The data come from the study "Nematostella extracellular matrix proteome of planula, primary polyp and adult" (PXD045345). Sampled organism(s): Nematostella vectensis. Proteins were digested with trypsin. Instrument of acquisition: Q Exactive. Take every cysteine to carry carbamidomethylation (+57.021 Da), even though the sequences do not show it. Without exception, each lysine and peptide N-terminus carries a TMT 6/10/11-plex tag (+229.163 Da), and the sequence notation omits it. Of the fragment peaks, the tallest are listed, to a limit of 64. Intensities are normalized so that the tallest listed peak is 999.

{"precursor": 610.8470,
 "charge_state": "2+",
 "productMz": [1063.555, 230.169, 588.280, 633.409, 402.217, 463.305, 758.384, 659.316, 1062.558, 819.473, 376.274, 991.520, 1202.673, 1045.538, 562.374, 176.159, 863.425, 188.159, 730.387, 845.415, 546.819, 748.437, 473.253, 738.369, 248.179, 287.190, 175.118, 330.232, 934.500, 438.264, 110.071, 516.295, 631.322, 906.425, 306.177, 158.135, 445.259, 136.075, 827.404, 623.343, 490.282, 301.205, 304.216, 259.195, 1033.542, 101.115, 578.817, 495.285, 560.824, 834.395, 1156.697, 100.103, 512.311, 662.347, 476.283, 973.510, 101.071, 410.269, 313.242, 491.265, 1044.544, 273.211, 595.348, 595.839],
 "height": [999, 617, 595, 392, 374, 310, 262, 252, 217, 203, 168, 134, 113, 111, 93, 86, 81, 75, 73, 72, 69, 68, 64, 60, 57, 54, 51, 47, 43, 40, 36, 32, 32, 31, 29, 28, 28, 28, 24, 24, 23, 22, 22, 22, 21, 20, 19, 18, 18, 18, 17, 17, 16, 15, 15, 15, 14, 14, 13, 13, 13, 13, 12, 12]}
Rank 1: GDADAVSK, 99%
Mods: only the fixed ones | Formula: C46[13C]8H91N11[15N]2O18 | Monoisotopic mass: 1219.6814 Da | Error: -1.6 ppm | Bonds covered: 7 of 7 | Protein: protein-ribulosamine 3-kinase (NEMVEDRAFT_v1g166358, A7S4K9)
Peak annotations: 376.27 (y1); 463.31 (y2); 562.37 (y3); 633.41 (y4); 748.44 (y5); 819.47 (y6); 934.50 (y7); 287.19 (b1); 402.22 (b2); 473.25 (b3); 588.28 (b4); 659.32 (b5); 758.38 (b6); 845.42 (b7); 827.40 (b7-H2O); 259.20 (a1); 445.26 (a3); 631.32 (a5); 730.39 (a6); 230.17 (intact tag)